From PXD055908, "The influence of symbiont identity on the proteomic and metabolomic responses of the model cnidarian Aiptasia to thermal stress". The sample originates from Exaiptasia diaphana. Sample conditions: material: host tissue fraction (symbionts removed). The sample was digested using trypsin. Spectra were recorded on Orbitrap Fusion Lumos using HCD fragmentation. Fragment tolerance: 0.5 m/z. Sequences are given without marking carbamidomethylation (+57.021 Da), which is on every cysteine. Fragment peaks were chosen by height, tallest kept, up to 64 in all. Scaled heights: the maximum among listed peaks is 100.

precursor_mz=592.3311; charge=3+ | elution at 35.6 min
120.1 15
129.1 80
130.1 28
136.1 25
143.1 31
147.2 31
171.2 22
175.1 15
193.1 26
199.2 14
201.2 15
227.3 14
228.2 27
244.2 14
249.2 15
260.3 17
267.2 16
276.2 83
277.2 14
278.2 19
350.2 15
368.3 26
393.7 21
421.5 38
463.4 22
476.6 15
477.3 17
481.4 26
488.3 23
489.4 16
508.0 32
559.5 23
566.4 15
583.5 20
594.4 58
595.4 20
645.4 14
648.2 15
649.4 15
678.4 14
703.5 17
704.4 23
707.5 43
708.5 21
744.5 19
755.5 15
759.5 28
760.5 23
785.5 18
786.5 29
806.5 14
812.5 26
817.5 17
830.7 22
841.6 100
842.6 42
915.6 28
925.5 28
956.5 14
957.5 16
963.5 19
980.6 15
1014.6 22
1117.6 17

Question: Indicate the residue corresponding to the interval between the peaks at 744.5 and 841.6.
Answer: The separation is 97.1, consistent with proline (P) at residue mass 97.1.

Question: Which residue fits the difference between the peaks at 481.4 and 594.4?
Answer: Observed difference: 113.0. Matching residue: leucine or isoleucine (L/I). Residue mass: 113.1.

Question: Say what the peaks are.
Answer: y1 at 175.1 | b2-H2O at 249.2 | b2 at 267.2 | y2 at 276.2 | b3-H2O at 350.2 | b3 at 368.3 | y8++ at 421.5 | b4-H2O at 463.4 | b4 at 481.4 | y4 at 488.3 | a5 at 566.4 | b5 at 594.4 | b5 iso1 at 595.4 | y12++ at 648.2 | y13++ at 704.4 | b6 at 707.5 | b6 iso1 at 708.5 | y7 at 744.5 | b7 at 806.5 | y8 at 841.6 | y8 iso1 at 842.6

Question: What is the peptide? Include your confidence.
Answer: [Acetyl]-SHTILLVQPGAKPDTR
Reliability: 0.99